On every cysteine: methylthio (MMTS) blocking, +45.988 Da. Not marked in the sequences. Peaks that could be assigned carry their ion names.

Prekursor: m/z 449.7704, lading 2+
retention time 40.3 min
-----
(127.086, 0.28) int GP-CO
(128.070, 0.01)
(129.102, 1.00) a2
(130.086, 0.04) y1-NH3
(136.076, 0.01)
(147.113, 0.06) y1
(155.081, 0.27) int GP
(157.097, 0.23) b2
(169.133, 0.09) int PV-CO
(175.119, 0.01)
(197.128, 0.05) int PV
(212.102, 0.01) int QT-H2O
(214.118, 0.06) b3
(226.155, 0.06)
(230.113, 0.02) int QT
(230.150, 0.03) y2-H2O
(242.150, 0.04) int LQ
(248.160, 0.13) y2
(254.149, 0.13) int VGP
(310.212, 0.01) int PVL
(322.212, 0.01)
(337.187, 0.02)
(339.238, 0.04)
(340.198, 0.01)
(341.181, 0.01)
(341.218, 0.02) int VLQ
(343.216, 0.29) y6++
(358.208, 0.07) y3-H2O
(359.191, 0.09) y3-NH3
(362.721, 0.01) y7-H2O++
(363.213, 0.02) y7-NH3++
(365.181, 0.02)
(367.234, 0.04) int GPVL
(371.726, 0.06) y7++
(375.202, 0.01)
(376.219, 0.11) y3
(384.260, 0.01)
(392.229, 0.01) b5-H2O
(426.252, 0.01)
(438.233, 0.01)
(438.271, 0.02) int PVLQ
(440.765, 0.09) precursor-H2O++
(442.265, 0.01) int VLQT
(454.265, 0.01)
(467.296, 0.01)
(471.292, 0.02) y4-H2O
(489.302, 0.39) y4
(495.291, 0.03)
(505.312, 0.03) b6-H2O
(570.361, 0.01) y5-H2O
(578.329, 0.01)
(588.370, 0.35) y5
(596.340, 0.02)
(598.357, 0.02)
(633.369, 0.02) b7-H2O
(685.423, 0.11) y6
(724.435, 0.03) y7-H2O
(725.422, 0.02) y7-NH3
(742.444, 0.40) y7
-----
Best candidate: GVGPVLQTK - 0.99
PTMs: none
Calculated mass: 897.5284 Da
Precursor mass error: -2.4 ppm
Cleavages seen: 7 of 8
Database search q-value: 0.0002
Organism: Marchantia polymorpha
Termini: one end was not made by the enzyme

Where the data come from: The biological source of the sample is Marchantia polymorpha. The peptides come from proteins digested with trypsin. Measured on Orbitrap Exploris 480 (HCD).